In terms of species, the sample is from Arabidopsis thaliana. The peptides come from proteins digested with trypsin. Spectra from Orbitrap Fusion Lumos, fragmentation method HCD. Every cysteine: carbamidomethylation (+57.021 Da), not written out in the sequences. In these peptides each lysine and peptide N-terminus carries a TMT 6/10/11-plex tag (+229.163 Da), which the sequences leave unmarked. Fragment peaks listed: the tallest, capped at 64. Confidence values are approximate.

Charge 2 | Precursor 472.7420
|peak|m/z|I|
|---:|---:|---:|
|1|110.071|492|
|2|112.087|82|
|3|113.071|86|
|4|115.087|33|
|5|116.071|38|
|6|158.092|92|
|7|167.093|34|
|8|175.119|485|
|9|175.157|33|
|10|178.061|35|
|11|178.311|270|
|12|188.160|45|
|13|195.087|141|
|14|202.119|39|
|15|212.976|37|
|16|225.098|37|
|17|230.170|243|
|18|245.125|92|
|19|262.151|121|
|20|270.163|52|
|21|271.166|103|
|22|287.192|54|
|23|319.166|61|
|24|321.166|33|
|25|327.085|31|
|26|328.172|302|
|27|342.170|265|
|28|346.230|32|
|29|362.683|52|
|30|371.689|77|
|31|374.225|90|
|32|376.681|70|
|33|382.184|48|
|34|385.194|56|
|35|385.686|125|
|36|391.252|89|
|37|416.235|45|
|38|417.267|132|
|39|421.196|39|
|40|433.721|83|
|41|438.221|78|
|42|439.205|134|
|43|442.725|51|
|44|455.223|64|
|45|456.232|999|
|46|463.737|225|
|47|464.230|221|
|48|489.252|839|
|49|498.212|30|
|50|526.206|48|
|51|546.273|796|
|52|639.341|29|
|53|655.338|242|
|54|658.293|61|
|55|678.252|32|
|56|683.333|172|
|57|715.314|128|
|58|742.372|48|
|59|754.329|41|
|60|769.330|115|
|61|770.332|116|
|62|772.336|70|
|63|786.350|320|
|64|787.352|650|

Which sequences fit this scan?
GSDGHSR, almost certain

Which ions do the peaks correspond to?
y1 at 175.119; y2 at 262.151; y4 at 456.232; y6 at 658.293; b1 at 287.192; b2 at 374.225; b3 at 489.252; b4 at 546.273; b5 at 683.333; b5(2+) at 342.170; b6(2+) at 385.686; y1-NH3 at 158.092; y2-NH3 at 245.125; y3-NH3 at 382.184; y4-H2O at 438.221; y4-NH3 at 439.205; b6-H2O(2+) at 376.681; a2 at 346.230; a5 at 655.338; p-H2O(2+) at 463.737; p-NH3(2+) at 464.230; internal-GH-CO at 167.093; internal-GH at 195.087; internal-HS at 225.098; imm(H) at 110.071; imm(R-NH3) at 112.087; cleaved tag at 230.170

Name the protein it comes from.
Fructose-1,6-bisphosphatase 1, chloroplastic (CFBP1, P25851), residues 380 to 386 (not unique: other genes encoding it, 1).

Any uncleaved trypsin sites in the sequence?
Count: 0.

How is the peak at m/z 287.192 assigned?
The peak at m/z 287.192 is assigned to b1, which represents the first residue (G), charge 1+.

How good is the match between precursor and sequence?
That is an error of +2.1 ppm, since the calculated m/z is 472.7410.